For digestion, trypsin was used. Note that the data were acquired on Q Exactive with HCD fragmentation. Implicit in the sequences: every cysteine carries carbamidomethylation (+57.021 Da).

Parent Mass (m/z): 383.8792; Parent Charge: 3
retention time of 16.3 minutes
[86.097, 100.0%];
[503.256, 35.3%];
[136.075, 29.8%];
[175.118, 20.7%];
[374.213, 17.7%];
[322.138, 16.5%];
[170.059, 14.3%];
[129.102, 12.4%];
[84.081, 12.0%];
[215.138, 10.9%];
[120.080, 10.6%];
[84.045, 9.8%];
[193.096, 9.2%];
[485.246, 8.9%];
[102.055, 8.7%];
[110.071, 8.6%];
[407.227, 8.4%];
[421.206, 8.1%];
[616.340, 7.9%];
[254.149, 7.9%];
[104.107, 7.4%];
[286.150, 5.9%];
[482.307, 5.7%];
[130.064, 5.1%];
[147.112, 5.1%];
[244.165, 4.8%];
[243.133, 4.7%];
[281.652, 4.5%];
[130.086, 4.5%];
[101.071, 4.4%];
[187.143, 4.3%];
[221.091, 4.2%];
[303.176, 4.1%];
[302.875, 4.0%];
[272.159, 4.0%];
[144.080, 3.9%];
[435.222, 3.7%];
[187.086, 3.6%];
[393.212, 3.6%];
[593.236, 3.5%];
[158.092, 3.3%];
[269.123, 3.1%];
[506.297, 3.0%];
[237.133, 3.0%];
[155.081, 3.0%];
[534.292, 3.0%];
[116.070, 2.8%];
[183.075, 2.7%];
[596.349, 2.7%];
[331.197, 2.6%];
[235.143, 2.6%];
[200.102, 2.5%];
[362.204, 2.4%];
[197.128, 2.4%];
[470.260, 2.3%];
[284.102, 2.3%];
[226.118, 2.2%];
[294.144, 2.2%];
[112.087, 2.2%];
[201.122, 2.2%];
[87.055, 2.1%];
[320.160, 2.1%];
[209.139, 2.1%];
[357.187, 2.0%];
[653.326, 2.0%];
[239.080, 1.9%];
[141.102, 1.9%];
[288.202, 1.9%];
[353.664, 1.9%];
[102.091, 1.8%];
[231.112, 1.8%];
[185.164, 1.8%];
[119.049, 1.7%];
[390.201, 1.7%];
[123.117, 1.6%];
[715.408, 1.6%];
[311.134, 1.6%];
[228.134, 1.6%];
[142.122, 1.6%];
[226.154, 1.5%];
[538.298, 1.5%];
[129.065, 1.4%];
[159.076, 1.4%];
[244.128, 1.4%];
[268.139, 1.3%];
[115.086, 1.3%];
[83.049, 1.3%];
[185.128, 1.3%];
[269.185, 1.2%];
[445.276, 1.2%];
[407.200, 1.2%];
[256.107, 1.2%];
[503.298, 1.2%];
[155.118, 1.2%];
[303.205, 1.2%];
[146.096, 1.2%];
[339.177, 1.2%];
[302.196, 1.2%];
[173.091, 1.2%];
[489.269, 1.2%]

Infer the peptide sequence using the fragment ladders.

With a charge of 3+, the precursor at m/z 383.8792 amounts to 1148.616 Da as a neutral molecule.

y series from the C-terminal end, starting value H2O + H+ (19.018):
y1 175.118: +156.100 = R
y2 303.176: +128.058 = Q
y3 374.213: +71.037 = A
y4 503.256: +129.043 = E
y5 616.340: +113.084 = L/I
y6 715.408: +99.068 = V
From the last y ion up to MH+: 434.22 = an open gap

b-ion ladder, read starting at the N-terminus, from a single proton (1.007):
b2 215.138: +214.131 = a gap that fits L/I + T (order open)
b3 272.159: +57.021 = G
b4 435.222: +163.063 = Y
b5 534.292: +99.070 = V

That gives [214.131 Da]GYVLEAQR; these steps do not settle the rest. Any L could be I.

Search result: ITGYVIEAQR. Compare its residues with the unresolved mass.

- IT: calculated 214.132, observed 214.131
Calculated mass 1148.619 Da; observed 1148.616 Da.

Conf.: confident
Peak annotations: 175.12 (y1) | 303.18 (y2) | 374.21 (y3) | 503.26 (y4) | 616.34 (y5) | 715.41 (y6) | 215.14 (b2) | 272.16 (b3) | 435.22 (b4) | 534.29 (b5) | 158.09 (y1-17) | 286.15 (y2-17) | 357.19 (y3-17) | 485.25 (y4-18) | 197.13 (b2-18) | 254.15 (b3-18) | 187.14 (a2) | 244.17 (a3) | 407.23 (a4) | 506.30 (a5) | 159.08 (int. TG) | 193.10 (int. GY-28) | 200.10 (int. AQ) | 221.09 (int. GY) | 243.13 (int. IE) | 320.16 (int. GYV) | 322.14 (int. TGY) | 421.21 (int. TGYV) | 84.05 (E-18 immonium) | 86.10 (L/I immonium) | 101.07 (Q immonium) | 102.06 (E immonium) | 112.09 (R-17 immonium) | 136.08 (Y immonium)